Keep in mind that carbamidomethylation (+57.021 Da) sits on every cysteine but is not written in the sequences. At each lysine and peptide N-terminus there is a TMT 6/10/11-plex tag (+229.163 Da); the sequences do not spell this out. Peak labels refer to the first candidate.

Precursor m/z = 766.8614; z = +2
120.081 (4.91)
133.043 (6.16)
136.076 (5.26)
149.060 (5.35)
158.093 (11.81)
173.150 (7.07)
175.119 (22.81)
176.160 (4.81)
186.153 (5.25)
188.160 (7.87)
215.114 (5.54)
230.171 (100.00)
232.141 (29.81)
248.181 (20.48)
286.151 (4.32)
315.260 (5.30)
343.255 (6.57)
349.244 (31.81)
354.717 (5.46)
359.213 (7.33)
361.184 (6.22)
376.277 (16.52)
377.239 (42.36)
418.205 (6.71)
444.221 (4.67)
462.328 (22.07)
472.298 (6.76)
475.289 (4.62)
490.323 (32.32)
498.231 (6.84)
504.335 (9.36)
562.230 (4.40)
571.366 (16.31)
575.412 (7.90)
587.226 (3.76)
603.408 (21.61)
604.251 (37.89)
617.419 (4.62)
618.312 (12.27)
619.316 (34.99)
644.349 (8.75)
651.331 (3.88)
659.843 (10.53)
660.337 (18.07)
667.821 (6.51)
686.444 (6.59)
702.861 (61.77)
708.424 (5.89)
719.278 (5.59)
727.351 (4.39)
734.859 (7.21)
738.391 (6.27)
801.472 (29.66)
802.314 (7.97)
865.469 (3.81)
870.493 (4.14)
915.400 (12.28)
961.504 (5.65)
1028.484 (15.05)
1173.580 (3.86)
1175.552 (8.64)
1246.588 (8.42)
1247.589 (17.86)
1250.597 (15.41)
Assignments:
175.119 y1
232.141 y2
361.184 y3
377.239 b1
490.323 b2
603.408 b3
865.469 b5
158.093 y1-17
215.114 y2-17
444.221 y4-64
604.251 y5-64
719.278 y6-64
686.444 b4-64
801.472 b5-64
961.504 b6-64
349.244 a1
462.328 a2
575.412 a3
734.859 prec-64^2
120.081 Imm-F
133.043 Imm-C(cam)
230.171 whole tag
Best candidate: FILM[+15.9949]DCM[+15.9949]EGR
Match confidence: very high
Other possibilities: nothing close
PTMs: oxidation on M4 and oxidation on M7; Chemical formula: C61[13C]4H106N15[15N]O20S3; Monoisotopic mass: 1531.7036 Da; Precursor error: +3.0 ppm; Matched intensity: 51%; Bond coverage: 7 of 9; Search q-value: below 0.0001; From protein: Ragulator complex protein LAMTOR2 (Lamtor2, Q9JHS3); Protein positions: 71-80; Neutral mass: 1531.708 Da; Order not fixed by the main ion series: M4-D5, C6-M7

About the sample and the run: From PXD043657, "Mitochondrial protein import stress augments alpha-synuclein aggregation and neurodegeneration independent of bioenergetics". Material from Mus musculus was analysed. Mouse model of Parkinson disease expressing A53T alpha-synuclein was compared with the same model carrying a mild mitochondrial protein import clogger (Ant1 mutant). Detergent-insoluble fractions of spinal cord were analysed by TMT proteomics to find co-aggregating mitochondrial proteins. The protease here was trypsin. Spectrometer: Orbitrap Fusion Lumos.